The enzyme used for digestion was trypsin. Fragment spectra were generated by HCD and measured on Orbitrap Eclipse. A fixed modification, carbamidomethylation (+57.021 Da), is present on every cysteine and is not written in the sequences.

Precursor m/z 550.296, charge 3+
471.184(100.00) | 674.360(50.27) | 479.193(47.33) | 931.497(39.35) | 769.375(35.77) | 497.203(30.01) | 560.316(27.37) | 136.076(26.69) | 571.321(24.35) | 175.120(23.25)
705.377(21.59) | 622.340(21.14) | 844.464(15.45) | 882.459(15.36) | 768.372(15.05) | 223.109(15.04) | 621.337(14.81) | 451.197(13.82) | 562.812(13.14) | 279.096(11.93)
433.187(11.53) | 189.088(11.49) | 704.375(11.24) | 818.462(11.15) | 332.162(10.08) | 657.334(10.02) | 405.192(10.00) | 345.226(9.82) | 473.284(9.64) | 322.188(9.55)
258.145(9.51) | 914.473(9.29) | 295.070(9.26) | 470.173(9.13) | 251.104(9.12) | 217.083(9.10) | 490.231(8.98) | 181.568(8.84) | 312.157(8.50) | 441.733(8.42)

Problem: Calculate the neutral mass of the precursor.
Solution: The expression (m/z − 1.00728) × 3 evaluates to 1647.866 Da.

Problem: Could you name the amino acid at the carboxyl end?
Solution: R = arginine.

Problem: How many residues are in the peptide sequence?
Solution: A total of 14 residues.

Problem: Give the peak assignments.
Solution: 175.120 [y(1)+ +R] | 345.226 [y(2)+ +K[+42.0106]] | 473.284 [y(3)+ +Q] | 560.316 [y(4)+ +S] | 674.360 [y(5)+ +N] | 844.464 [y(6)+ +K[+42.0106]] | 931.497 [y(7)+ +S] | 571.321 [y(9)++ +PL] | 251.104 [b(2)+ +YS] | 657.334 [y(5)-NH3+] | 914.473 [y(7)-NH3+] | 562.812 [y(9)-NH3++] | 332.162 [b(3)-H2O+] | 490.231 [b(5)-H2O+] | 223.109 [a(2)+] | 258.145 [internal SVA] | 136.076 [imm. Y]

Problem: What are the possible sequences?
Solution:
- YSVASPLSK[+42.0106]NSQK[+42.0106]R (highly likely, 90%)

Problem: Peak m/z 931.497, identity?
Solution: What appears at m/z 931.497 is y(7)+, namely the last 7 residues (SKNSQKR), charge 1+.

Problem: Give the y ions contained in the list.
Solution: y1, y2, y3, y4, y5, y6, y7 and y9.